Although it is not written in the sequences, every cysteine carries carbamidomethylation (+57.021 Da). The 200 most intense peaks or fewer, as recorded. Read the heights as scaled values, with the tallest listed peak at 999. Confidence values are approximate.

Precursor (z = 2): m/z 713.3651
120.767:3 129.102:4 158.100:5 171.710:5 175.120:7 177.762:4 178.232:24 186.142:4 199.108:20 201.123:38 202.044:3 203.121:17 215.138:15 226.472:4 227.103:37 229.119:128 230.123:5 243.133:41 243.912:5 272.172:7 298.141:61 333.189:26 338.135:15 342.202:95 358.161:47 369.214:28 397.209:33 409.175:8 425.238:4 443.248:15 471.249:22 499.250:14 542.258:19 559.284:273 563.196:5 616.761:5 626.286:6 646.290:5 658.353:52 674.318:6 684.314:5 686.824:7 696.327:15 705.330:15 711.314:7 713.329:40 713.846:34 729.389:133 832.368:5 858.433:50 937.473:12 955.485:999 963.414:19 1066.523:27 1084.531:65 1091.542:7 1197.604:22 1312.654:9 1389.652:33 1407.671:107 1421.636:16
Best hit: IDLEPEAVPETGR
Reliability: firm
Could also be: nothing close
Formula: C61H100N16O23 | Calculated mass: 1424.7147 Da | Bonds covered: 9 of 12 | From protein: Uncharacterized protein LOC113493124 (LOC113493124, A0A7E5VEQ8) | Species: Trichoplusia ni | Neutral mass: 1424.716 Da | Order taken from the database: I1-D2, P9-E10, T11-G12
Peak assignments: 175.120 (y1), 333.189 (y3), 559.284 (y5), 658.353 (y6), 729.389 (y7), 858.433 (y8), 955.485 (y9), 1084.531 (y10), 1197.604 (y11), 229.119 (b2), 342.202 (b3), 471.249 (b4), 542.258 (y5-NH3), 937.473 (y9-H2O), 1066.523 (y10-H2O), 201.123 (a2), 443.248 (a4), 199.108 (internal EP-CO), 215.138 (internal LE-CO), 227.103 (internal EP), 243.133 (internal LE), 298.141 (internal PEA), 358.161 (internal DLE), 397.209 (internal PEAV), 230.123 (b2 isotope)

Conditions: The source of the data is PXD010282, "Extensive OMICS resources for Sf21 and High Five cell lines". The study covers Spodoptera frugiperda and Trichoplusia ni. Recorded for this sample: strain: High Five; material: cells; extract: tryptic peptides, high pH reversed-phase prefractionated; method: MaxQuant Andromeda peak list, HCD FTMS. The protease used was trypsin. Fragments with a clear isotope pattern were recalculated as singly charged ions.